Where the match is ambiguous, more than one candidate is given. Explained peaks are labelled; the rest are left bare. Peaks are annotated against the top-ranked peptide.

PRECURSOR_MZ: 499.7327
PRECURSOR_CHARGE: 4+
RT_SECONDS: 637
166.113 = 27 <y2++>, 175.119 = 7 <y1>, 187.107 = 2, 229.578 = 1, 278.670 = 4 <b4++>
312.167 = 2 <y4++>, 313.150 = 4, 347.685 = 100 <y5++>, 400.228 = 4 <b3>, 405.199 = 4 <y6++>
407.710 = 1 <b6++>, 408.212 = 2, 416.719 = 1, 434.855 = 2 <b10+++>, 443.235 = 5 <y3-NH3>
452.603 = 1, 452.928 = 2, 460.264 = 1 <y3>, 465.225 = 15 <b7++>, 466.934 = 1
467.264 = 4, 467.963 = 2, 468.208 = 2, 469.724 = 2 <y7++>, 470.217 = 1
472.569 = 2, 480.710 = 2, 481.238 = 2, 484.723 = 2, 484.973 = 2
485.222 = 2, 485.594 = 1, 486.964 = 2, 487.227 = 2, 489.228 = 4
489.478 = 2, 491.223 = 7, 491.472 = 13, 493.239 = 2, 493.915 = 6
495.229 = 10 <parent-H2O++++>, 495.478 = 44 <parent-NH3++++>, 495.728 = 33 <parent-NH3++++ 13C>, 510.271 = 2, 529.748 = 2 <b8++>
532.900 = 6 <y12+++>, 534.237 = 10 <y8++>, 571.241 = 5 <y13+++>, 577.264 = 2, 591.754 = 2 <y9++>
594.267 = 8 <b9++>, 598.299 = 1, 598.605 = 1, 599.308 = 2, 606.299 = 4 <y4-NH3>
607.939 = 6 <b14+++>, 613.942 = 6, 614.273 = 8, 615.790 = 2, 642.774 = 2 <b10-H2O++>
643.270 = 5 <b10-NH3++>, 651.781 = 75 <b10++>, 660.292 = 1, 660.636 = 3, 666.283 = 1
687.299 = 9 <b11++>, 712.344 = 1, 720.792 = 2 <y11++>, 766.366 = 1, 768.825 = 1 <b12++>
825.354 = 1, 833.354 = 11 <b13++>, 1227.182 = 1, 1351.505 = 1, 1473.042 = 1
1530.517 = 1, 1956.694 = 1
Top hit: KRDREEDEEDAYERR [very strong, 99%]
Modifications: none; Molecular formula: C79H126N28O33; Calculated mass: 1994.9042 Da; Precursor error: -1.3 ppm; Intensity explained: 78%; From protein: RNA-binding protein 25 (RBM25, P49756); Taxon: Homo sapiens; Neutral mass: 1994.902 Da; Residues whose order the peaks leave open: K1-R2

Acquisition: The biological material was derived from Homo sapiens. Sample conditions: strain: U2OS; treatment: untreated; time: 0 h; extract: His10-SUMO-2 conjugate purification (denaturing). The peptides come from proteins digested with trypsin. The fragmentation method was HCD.